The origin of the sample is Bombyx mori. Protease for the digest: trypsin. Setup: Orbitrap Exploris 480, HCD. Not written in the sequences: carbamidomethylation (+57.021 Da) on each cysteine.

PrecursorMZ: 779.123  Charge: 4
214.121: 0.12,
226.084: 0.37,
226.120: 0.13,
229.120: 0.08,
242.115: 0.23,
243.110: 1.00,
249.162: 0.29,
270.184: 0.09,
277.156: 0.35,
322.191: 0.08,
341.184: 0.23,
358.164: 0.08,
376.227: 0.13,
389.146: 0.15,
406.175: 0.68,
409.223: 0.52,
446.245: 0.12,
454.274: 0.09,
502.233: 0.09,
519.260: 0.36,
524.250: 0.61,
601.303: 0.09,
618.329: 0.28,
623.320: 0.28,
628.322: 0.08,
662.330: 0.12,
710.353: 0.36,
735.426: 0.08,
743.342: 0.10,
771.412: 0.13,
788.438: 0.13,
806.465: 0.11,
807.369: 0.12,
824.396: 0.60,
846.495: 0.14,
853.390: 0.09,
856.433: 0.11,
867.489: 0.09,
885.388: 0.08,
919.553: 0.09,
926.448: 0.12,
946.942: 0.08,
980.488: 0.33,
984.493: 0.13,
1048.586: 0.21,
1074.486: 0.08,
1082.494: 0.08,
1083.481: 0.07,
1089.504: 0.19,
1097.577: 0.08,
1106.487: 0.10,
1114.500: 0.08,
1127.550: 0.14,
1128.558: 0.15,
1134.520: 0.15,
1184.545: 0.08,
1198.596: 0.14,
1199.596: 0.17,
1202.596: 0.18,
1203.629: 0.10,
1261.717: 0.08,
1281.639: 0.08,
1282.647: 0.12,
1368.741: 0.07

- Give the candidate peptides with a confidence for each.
  NQYLVLGVGTNWNGDHM(+15.99)AFGVNSVDSFR [0.99]

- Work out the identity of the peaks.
  y2+ = 322.191, y3+ = 409.223, y4+ = 524.250, y5+ = 623.320, y6+ = 710.353, y7+ = 824.396, y9+ = 980.488, y10+ = 1127.550, y11+ = 1198.596, b2+ = 243.110, b3+ = 406.175, b4+ = 519.260, b5+ = 618.329, b7+ = 788.438, y7-NH3+ = 807.369, y12-CH4SO+ = 1281.639, b2-NH3+ = 226.084, b3-NH3+ = 389.146, b4-NH3+ = 502.233, b5-NH3+ = 601.303, b7-NH3+ = 771.412, internal VN = 214.121, internal YL-CO = 249.162, internal VLG = 270.184, internal YL = 277.156, internal YLV = 376.227, y10+ M+1 = 1128.558, y11+ M+1 = 1199.596, y12-CH4SO+ M+1 = 1282.647

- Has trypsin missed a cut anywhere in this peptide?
  Zero.

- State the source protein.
  Low molecular mass lipoprotein 3 (LP3, Q00802), residues 167 to 194; it is shared, with other genes numbering 4.

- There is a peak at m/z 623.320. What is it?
  Ion: y5+. m/z: 623.320. Corresponds to the last 5 residues (VDSFR), charge 1+.